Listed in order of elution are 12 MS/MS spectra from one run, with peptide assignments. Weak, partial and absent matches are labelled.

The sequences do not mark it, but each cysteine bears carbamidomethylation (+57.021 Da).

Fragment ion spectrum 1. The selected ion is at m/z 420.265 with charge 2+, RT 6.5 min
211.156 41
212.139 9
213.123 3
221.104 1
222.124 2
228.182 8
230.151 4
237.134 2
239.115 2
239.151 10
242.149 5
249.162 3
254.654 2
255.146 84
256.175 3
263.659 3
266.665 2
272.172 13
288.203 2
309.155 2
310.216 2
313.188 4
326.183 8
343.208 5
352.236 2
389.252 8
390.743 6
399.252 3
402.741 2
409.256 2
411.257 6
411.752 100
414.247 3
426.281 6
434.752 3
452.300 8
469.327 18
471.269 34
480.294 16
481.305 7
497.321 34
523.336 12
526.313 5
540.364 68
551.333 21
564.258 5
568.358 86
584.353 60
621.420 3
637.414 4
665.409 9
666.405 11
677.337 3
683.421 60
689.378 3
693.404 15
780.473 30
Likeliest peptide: RVLGAAPR - almost certain, 99%
Fragment ions:
a2 228.182
b2-NH3 239.151
internal LGA 242.149
b5++ 249.162
y2-NH3 255.146
b2 256.175
y2 272.172
internal LGAA 313.188
y3-NH3 326.183
y3 343.208
b3-NH3 352.236
b4-NH3 409.256
p-H2O++ 411.257
p-NH3++ 411.752
y4 414.247
b4 426.281
a5 469.327
y5 471.269
b5-NH3 480.294
b5 497.321
a6 540.364
b6-NH3 551.333
b6 568.358
y6 584.353
a7 637.414
b7 665.409
y7 683.421

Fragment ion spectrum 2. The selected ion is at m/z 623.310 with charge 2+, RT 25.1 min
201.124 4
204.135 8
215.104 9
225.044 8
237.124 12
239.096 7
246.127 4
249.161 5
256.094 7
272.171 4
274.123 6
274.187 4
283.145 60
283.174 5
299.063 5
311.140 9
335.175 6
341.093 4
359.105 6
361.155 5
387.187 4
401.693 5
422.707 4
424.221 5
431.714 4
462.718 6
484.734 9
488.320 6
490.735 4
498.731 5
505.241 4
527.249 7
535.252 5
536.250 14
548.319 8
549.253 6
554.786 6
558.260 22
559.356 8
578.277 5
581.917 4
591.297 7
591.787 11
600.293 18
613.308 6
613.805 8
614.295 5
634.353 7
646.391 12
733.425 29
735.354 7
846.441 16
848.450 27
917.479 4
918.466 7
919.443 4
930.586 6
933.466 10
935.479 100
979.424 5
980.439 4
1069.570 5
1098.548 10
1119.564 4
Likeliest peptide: FYSDSSATLVR - almost certain, 99%
Fragment ions:
y2 274.187
a2 283.145
b2 311.140
y4 488.320
y5 559.356
y6 646.391
y7 733.425
y8 848.450
y9-H2O 917.479
y9-NH3 918.466
y9 935.479
y10 1098.548

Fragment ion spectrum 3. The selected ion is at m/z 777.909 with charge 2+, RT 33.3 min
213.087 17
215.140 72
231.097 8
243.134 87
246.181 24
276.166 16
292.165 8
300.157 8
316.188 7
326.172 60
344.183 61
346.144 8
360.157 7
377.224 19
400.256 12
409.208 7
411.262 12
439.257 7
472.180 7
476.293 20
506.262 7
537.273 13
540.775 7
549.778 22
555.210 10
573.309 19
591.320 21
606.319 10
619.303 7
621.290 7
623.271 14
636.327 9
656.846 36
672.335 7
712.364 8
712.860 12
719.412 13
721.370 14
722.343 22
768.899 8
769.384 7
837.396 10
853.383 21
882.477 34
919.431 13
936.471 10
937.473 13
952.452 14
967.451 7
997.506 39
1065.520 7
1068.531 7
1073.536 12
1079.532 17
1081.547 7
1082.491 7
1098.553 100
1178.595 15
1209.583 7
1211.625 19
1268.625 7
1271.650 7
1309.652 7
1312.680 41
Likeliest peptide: IETITDYKDVMVK - almost certain, 99%
Fragment ions:
internal ET-H2O 213.087
a2 215.140
internal ET 231.097
b2 243.134
y2 246.181
internal YK 292.165
a3 316.188
b3-H2O 326.172
b3 344.183
internal DVM 346.144
y3 377.224
b4-H2O 439.257
y4 476.293
internal YKDV 506.262
y9-H2O++ 540.775
y9++ 549.778
y5-H2O 573.309
y5 591.320
y10++ 606.319
y11++ 656.846
y12-H2O++ 712.364
y12-NH3++ 712.860
y6 719.412
y12++ 721.370
p-H2O++ 768.899
p-NH3++ 769.384
y7 882.477
y8 997.506
b9 1079.532
y9 1098.553
b10 1178.595
y10 1211.625
b11 1309.652
y11 1312.680

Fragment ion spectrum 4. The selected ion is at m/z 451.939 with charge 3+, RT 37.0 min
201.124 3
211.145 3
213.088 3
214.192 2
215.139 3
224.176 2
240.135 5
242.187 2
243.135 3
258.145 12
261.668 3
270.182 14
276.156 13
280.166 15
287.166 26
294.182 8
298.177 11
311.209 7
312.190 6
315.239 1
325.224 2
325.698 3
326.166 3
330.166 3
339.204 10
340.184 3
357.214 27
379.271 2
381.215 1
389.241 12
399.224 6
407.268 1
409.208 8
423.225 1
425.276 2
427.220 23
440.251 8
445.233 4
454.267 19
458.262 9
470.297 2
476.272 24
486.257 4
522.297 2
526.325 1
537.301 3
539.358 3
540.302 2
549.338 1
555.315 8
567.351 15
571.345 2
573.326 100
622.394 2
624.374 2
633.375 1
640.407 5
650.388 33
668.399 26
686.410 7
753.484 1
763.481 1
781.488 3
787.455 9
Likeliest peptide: KLDPITIPSLEK - almost certain, 99%
Fragment ions:
internal SL 201.124
internal PI 211.145
internal DP 213.088
a2 214.192
internal IT 215.139
b2-H2O 224.176
b2 242.187
internal LE 243.135
y2-H2O 258.145
y2 276.156
internal IPS-H2O 280.166
y5++ 287.166
internal IPS 298.177
b6-H2O++ 325.698
internal SLE 330.166
b3-H2O 339.204
b3-NH3 340.184
b3 357.214
y3 389.241
internal TIPS 399.224
internal PITI 425.276
internal DPIT 427.220
b4 454.267
y4-H2O 458.262
y4 476.272
a5 539.358
b5-H2O 549.338
y5-H2O 555.315
b5 567.351
y5 573.326
a6 640.407
b6-H2O 650.388
b6 668.399
y6 686.410
a7 753.484
b7 781.488
y7 787.455

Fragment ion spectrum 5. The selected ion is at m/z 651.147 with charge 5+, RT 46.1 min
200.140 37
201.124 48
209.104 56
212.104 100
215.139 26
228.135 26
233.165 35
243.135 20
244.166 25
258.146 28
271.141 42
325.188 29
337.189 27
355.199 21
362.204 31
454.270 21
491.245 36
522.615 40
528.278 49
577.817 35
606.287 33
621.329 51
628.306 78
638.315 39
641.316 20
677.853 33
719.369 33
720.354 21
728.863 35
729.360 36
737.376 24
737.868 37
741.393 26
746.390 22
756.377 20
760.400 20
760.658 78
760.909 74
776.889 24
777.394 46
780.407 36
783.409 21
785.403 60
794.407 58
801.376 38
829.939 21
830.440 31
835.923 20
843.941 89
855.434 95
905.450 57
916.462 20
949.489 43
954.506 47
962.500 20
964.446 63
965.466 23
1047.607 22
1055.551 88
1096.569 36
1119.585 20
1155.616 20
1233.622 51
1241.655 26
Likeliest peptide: NGVYNHAINLHPGSLVPNLSVTVNIHESQK - almost certain, 99%
Fragment ions:
internal IN-CO 200.140
internal SL 201.124
internal HA 209.104
internal PN 212.104
internal IN 228.135
y2-NH3 258.146
b3 271.141
internal PNL 325.188
internal PGSL 355.199
y3 362.204
internal PGSLV 454.270
y4 491.245
y14+++ 522.615
y9++ 528.278
y10++ 577.817
y11++ 621.329
y5 628.306
b14-H2O++ 728.863
b14-NH3++ 729.360
b14++ 737.868
y6 741.393
b15-H2O++ 785.403
b15++ 794.407
b16++ 843.941
y7 855.434
b18++ 949.489
y8 954.506
b9-H2O 965.466
y9 1055.551
b10 1096.569
b11 1233.622
y11 1241.655

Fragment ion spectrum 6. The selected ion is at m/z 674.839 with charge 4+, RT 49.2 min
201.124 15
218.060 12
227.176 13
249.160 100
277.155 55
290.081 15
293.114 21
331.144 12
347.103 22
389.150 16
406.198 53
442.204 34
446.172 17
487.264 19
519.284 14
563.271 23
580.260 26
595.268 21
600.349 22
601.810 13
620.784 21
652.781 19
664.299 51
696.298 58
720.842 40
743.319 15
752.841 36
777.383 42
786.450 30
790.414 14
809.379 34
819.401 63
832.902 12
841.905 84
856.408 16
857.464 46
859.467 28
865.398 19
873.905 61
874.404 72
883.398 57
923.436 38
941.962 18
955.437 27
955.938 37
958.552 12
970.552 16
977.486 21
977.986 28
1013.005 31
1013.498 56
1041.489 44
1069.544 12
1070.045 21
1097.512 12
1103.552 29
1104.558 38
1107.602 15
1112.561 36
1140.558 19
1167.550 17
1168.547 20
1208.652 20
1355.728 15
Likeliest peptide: IGCEVIAASTDSHFTHLAWINTPR - highly likely, 90%
Fragment ions:
b3 331.144
y4 487.264
y5 600.349
y13++ 790.414
y7 857.464
y16++ 941.962
y8 970.552
y17++ 977.486
y17++ isotope 977.986
y18++ 1013.005
y19++ 1069.544
y19++ isotope 1070.045
y9 1107.602
y10 1208.652
y11 1355.728

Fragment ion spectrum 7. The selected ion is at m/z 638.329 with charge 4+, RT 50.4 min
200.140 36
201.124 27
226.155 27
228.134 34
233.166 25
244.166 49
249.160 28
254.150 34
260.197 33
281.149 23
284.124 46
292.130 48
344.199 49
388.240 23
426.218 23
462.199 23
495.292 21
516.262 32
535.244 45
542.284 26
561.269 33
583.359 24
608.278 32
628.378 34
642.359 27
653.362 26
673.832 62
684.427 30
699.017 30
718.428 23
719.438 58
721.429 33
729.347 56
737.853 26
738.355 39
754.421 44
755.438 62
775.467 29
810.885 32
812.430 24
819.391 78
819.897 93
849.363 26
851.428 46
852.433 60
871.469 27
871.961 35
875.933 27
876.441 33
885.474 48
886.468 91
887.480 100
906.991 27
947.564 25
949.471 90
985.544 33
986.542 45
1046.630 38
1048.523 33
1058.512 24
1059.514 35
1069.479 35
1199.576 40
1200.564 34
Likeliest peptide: ASIGGAPVFLYQFSYHNDHSVIK - highly likely, 90%
Fragment ions:
internal IGG 228.134
a3 244.166
b3-H2O 254.150
y2 260.197
internal PVF 344.199
y5 583.359
b8 653.362
y11++ 673.832
y12-NH3++ 729.347
y12++ 737.853
y12++ isotope 738.355
y13-NH3++ 810.885
y7 812.430
y13++ 819.391
y13++ isotope 819.897
y14++ 875.933
y14++ isotope 876.441
y8 949.471
y10 1199.576

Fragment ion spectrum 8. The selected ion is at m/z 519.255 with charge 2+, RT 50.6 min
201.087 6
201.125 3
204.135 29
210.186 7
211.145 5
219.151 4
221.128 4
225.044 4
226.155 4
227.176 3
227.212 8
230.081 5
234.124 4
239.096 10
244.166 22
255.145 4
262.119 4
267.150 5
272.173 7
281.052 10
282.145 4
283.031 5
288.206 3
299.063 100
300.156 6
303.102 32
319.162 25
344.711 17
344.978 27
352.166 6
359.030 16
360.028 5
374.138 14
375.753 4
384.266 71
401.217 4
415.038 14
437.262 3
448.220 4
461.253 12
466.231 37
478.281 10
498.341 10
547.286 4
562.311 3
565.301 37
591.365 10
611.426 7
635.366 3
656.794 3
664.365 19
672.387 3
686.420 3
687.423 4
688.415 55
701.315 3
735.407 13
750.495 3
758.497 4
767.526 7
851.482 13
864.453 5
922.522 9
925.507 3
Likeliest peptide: [+42.0106]-MEAVVFDGK - almost certain, 99%
Fragment ions:
y2 204.135
internal EAV-H2O 282.145
internal EAV 300.156
b2 303.102
y3 319.162
b3 374.138
y4-H2O 448.220
y4 466.231
y5-H2O 547.286
y5 565.301
y6 664.365
y7 735.407
y8 864.453

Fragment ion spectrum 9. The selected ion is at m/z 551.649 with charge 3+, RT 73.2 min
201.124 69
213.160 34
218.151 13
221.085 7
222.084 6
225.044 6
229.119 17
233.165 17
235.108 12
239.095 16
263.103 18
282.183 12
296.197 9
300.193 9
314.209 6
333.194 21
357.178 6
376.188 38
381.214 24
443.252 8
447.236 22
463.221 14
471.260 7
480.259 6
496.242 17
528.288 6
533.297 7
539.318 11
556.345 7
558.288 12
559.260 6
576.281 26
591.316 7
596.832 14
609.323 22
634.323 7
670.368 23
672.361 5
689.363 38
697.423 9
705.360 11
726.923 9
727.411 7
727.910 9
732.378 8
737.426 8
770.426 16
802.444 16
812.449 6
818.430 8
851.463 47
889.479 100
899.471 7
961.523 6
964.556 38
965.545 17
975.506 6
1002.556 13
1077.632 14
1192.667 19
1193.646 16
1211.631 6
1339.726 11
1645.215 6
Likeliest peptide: LSLFDLLNKLDYAK - almost certain, 99%
Fragment ions:
b2 201.124
y2 218.151
b3-H2O 296.197
b3 314.209
internal LFD 376.188
y3 381.214
internal SLFD 463.221
internal NKLD 471.260
y4 496.242
y9++ 539.318
b5-H2O 558.288
y5-H2O 591.316
y10++ 596.832
y5 609.323
y11++ 670.368
y6 737.426
y13++ 770.426
y7 851.463
y8 964.556
y9 1077.632
y10 1192.667
y11 1339.726
Apparently also in the isolation window: VLSLLENWK, 2+, precursor 551.32. Ions: b2 213.160, b3 300.193, y2 333.194, y3 447.236, y4 576.281, y5 689.363, y6 802.444, y7 889.479

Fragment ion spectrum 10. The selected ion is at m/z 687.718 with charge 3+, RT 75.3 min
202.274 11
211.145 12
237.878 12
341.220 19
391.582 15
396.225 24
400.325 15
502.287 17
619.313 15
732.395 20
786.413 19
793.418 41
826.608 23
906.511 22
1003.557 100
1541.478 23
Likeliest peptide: GAYDIVQLVVPLNALNYAK - about even, 60%
Fragment ions:
internal PL 211.145
internal IVQ 341.220
internal PLNA 396.225
y9++ 502.287
b6 619.313
y7 793.418
y8 906.511
y9 1003.557

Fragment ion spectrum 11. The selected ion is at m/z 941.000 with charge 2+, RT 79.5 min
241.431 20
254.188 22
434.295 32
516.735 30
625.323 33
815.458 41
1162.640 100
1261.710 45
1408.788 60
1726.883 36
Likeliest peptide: INGGMFVYALTAAIFHR - highly likely, 90%
Fragment ions:
y7 815.458
y10 1162.640
y11 1261.710
y12 1408.788

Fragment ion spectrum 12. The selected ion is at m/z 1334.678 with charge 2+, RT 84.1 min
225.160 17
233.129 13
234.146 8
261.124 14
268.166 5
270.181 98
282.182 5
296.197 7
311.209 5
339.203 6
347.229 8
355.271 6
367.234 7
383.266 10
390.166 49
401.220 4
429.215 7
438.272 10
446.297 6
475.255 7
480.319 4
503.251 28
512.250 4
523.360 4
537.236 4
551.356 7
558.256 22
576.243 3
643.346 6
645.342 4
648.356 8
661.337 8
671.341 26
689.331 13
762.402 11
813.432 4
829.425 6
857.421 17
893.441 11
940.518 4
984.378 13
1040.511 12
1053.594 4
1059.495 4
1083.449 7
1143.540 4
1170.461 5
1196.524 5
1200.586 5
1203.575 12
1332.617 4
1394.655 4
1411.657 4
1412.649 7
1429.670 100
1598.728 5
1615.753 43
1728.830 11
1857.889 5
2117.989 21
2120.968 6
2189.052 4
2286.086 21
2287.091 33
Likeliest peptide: GIVLPAPYEIWPEYFMNSDVLSK - almost certain, 99%
Fragment ions:
internal PY-CO 233.129
y2 234.146
internal PY 261.124
b3 270.181
internal LPA 282.182
y3 347.229
a4 355.271
b4 383.266
internal PYE 390.166
internal EIW 429.215
y4 446.297
b5 480.319
internal PYEI 503.251
a6 523.360
internal PEYF 537.236
b6 551.356
internal PAPYE 558.256
internal WPEY 576.243
y6 648.356
internal PAPYEI 671.341
internal PYEIW 689.331
y7 762.402
y8 893.441
b9 940.518
y9 1040.511
b10 1053.594
y17++ 1059.495
y19++ 1143.540
y10 1203.575
y11 1332.617
y12-H2O 1411.657
y12-NH3 1412.649
y12 1429.670
y13-NH3 1598.728
y13 1615.753
y14 1728.830
y15 1857.889
y17 2117.989
y18 2189.052
y19 2286.086
y19 isotope 2287.091

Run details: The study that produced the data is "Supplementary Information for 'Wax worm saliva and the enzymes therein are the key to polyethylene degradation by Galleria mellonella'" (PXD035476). Source organism: Galleria mellonella. The sample: material: saliva; time: larva; medium: beeswax. Protease: trypsin. Spectra from Q Exactive HF.